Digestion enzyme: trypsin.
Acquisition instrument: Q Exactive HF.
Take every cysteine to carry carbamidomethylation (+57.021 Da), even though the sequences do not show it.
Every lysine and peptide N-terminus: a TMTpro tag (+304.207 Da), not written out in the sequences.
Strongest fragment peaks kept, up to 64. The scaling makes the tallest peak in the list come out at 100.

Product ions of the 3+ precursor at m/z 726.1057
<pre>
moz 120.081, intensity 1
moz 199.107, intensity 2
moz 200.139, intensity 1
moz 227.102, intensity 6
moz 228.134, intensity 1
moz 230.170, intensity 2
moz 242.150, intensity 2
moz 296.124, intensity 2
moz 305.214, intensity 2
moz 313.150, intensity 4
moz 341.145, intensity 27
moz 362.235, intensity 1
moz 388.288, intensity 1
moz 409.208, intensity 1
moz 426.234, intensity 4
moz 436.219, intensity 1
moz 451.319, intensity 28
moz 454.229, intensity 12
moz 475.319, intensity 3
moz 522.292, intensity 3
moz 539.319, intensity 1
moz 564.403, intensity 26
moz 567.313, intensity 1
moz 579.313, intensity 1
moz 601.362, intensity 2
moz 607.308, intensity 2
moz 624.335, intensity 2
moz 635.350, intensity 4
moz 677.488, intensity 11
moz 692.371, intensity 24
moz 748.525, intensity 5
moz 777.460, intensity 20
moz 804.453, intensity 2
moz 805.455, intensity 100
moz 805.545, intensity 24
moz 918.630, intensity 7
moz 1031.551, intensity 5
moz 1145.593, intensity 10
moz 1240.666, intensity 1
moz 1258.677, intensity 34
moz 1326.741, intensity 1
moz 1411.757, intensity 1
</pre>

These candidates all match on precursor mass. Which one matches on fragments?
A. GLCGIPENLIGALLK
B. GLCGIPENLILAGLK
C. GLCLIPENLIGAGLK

Selected: A, GLCGIPENLIGALLK.

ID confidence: secure
Ion assignments:
199.107: int. PE-CO
200.139: int. NL-CO
227.102: int. PE
228.134: int. NL
242.150: int. IGA
305.214: whole tag
341.145: int. PEN
362.235: b1
451.319: y1
454.229: int. IPEN
475.319: b2
564.403: y2
567.313: int. PENLI
624.335: int. PENLIG
635.350: b3
677.488: y3
692.371: b4
748.525: y4
777.460: a5
805.455: b5
805.545: y5
918.630: y6
1031.551: b7
1145.593: b8
1240.666: b9-H2O
1258.677: b9
1411.757: b11-NH3